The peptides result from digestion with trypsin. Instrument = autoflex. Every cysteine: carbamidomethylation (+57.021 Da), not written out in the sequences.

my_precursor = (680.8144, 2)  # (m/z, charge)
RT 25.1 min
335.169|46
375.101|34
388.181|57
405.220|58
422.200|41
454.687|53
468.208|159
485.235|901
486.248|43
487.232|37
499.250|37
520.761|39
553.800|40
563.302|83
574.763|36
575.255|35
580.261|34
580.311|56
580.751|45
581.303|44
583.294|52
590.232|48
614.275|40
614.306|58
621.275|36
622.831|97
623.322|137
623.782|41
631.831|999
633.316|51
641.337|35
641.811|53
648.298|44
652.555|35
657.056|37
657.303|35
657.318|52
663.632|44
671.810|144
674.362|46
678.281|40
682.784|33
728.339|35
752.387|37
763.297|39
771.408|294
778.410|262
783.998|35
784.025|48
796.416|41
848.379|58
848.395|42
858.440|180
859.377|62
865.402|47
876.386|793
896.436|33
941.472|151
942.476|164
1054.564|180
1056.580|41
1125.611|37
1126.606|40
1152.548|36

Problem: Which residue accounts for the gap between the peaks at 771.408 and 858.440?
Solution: Observed 87.032, residue mass 87.032, matched to serine (S).

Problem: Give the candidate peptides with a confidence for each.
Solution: HALT[+79.9663]SPSLGGQGR
Reliability: high, 95%

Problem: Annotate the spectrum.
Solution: y7+ = 674.362, y8+ = 771.408, y9+ = 858.440, y11+ = 1152.548, b5+ = 590.232, y10-H3PO4+ = 941.472, y11-H3PO4+ = 1054.564, y12-H3PO4++ = 563.302, b4-H3PO4+ = 405.220, prec-H3PO4++ = 631.831, prec-H2O++ = 671.810, y10-H3PO4+ isotope = 942.476

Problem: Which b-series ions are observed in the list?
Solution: b5.

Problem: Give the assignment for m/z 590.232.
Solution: m/z 590.232 represents b5+, namely the first 5 residues (HALTS), charge 1+.